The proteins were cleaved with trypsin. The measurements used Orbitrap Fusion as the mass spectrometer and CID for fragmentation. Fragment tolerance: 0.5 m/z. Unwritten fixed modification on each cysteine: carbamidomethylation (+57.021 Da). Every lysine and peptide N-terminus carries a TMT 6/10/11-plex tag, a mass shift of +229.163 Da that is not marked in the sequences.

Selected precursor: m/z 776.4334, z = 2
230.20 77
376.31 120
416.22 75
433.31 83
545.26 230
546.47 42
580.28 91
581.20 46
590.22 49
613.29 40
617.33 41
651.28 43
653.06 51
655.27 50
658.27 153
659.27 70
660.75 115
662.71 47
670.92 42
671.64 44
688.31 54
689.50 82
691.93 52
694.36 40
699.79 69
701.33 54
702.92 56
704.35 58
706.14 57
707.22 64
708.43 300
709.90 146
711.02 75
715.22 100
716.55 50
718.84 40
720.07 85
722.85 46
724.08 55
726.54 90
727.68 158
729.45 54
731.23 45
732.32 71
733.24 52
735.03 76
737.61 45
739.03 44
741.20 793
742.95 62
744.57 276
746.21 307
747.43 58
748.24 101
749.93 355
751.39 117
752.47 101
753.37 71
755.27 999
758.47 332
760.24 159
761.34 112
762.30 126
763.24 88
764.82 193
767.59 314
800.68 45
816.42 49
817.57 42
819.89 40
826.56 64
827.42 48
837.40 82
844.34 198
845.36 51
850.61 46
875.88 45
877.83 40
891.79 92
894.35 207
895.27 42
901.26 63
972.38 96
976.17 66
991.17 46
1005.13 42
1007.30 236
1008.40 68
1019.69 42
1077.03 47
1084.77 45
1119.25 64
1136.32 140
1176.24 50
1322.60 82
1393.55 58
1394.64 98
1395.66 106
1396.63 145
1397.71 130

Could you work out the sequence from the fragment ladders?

Given a precursor m/z of 776.4334 and a charge of 2+, the neutral mass equals 1550.852 Da.

y ions, from the C-terminus, starting at water plus a proton (19.018):
y1 376.31: +357.29 = K(+229.16)
y2 433.31: +57.00 = G
y3 580.28: +146.97 = F
y4 651.28: +71.00 = A
y5 708.43: +57.15 = G
y6 837.40: +128.97 = E
y7 894.35: +56.95 = G
y8 1007.30: +112.95 = L/I
y9 1136.32: +129.02 = E
Between the last y ion and the whole peptide (MH+): 415.54 = W with the terminal +229.16

b series, N-terminal residue first, counted from a proton (1.007):
b2 545.26: +544.25 = a gap that fits E + W, after taking off the terminal +229.16 (order open)
b3 658.27: +113.01 = L/I
b4 715.22: +56.95 = G
b5 844.34: +129.12 = E
b6 901.26: +56.92 = G
b7 972.38: +71.12 = A
Taking water and the last b ion from MH+ leaves 561.47 = an unread stretch

Peptide: WELGEGAFGK | calculated mass: 1550.850 Da. Caveat: nothing in these steps tells L from I.

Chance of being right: 0.99
Interpreted peaks:
y1+ 376.31
y2+ 433.31
b2+ 545.26
y3+ 580.28
y3+ isotope 581.20
y4+ 651.28
b3+ 658.27
b3+ isotope 659.27
y5+ 708.43
b4+ 715.22
precursor-H2O++ 767.59
y6+ 837.40
b5+ 844.34
b5+ isotope 845.36
y7+ 894.35
y7+ isotope 895.27
b6+ 901.26
b7+ 972.38
y8+ 1007.30
y8+ isotope 1008.40
y9+ 1136.32